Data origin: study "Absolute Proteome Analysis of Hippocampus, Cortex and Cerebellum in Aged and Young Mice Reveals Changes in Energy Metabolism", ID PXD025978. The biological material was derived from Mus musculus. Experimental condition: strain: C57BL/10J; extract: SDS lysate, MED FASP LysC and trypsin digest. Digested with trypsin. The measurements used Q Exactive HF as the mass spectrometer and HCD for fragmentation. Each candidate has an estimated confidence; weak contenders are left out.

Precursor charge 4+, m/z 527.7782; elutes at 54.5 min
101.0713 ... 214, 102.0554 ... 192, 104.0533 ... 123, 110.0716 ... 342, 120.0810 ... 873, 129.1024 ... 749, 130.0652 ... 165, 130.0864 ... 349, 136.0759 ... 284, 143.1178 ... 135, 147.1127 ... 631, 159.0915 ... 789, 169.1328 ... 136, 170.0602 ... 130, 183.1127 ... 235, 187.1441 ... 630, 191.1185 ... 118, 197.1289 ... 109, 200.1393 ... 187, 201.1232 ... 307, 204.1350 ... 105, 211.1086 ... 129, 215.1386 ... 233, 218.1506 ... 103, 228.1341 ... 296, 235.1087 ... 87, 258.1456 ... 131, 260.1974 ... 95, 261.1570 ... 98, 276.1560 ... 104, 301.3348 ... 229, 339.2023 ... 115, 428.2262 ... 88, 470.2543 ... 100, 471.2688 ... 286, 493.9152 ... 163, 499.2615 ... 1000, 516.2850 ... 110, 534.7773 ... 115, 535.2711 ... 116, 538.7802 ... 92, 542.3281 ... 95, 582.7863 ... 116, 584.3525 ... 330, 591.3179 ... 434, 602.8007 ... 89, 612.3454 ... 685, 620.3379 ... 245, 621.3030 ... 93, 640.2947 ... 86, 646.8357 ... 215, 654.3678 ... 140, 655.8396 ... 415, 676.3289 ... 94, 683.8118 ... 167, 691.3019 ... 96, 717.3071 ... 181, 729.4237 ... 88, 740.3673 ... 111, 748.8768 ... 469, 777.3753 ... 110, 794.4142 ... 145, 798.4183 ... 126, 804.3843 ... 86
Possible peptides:
- AREAAIWELEERHLQEK | very strong, 99%
Modified residues: none
Elemental formula: C92H146N28O29
Theoretical neutral mass: 2107.0811 Da
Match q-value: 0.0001
Protein: STE20-like serine/threonine-protein kinase (Slk, O54988)
Measured neutral mass: 2107.084 Da
Stretches of unproven order: A1-A4, E11-Q15
Ion assignments:
499.2615	b5
159.0915	Imm-W
129.1024	y1-H2O
612.3454	b6
147.1127	y1
748.8768	y11++
591.3179	y9++
655.8396	y10++
130.0864	y1-NH3
110.0716	Imm-H
584.3525	a6
471.2688	a5
646.8357	y10-H2O++
101.0713	Imm-Q
102.0554	Imm-E
258.1456	y2-H2O
798.4183	b7
534.7773	y8++
740.3673	y11-NH3++
276.1560	y2
470.2543	y7++
428.2262	b4